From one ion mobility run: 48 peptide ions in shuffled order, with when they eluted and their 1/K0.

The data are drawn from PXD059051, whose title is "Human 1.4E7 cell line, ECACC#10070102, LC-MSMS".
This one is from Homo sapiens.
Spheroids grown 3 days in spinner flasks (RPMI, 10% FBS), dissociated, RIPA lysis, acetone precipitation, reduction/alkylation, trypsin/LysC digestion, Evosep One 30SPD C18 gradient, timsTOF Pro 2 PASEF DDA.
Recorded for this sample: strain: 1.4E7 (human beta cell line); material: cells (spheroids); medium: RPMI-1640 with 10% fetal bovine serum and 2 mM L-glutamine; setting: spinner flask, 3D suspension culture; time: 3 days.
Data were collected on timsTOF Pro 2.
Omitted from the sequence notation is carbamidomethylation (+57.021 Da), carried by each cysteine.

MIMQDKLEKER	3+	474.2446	12.3	0.789
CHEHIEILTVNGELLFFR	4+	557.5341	39.0	0.875
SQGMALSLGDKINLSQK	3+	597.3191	29.3	0.860
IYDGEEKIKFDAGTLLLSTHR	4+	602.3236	32.8	0.886
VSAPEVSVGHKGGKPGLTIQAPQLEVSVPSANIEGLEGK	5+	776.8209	33.4	1.054
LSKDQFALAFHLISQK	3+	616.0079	37.4	0.878
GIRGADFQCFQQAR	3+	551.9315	21.0	0.780
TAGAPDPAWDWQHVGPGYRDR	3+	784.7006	28.1	0.942
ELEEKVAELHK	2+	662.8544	12.7	0.977
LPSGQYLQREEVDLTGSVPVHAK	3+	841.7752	29.9	1.065
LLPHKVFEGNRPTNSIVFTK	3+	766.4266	22.2	0.943
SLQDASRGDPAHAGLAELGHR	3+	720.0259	18.4	0.978
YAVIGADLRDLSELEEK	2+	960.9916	35.9	1.232
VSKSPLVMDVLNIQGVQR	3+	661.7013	36.1	0.883
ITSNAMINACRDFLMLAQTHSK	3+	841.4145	37.9	1.056
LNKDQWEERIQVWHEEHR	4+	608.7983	23.8	0.836
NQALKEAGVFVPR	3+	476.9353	22.8	0.792
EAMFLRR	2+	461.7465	15.0	0.792
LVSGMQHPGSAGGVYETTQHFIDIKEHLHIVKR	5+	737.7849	30.0	0.940
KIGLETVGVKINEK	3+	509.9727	20.8	0.826
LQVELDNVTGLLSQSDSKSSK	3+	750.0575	35.2	1.002
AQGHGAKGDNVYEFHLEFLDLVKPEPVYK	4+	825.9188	36.8	1.032
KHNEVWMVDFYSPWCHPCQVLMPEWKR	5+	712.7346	37.6	0.929
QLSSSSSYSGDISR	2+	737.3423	13.0	0.961
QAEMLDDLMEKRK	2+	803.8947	23.9	1.050
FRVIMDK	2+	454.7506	15.8	0.787
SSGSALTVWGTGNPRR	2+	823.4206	20.7	1.092
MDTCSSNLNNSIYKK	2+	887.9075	13.6	1.079
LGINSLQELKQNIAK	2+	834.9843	31.9	1.124
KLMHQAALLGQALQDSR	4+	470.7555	25.0	0.817
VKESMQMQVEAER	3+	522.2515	13.4	0.772
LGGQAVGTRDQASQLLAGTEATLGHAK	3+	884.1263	31.2	1.132
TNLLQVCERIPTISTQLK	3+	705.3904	34.1	0.948
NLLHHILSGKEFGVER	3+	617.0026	28.0	0.862
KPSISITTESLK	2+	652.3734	19.2	0.940
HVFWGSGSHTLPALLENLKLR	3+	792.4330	38.4	1.068
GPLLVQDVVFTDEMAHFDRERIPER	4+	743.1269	37.4	0.935
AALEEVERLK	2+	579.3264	19.5	0.915
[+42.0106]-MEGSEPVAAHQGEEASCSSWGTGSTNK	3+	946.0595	21.2	1.122
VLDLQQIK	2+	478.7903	24.4	0.807
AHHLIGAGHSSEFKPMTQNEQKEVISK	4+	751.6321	13.1	0.958
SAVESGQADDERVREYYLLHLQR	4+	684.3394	27.5	0.880
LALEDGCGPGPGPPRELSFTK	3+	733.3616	29.4	0.891
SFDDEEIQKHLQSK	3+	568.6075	18.7	0.798
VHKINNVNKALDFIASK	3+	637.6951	23.5	0.818
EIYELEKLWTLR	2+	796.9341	40.0	1.087
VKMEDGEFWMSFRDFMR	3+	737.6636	41.0	0.966
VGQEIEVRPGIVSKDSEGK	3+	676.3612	16.3	0.907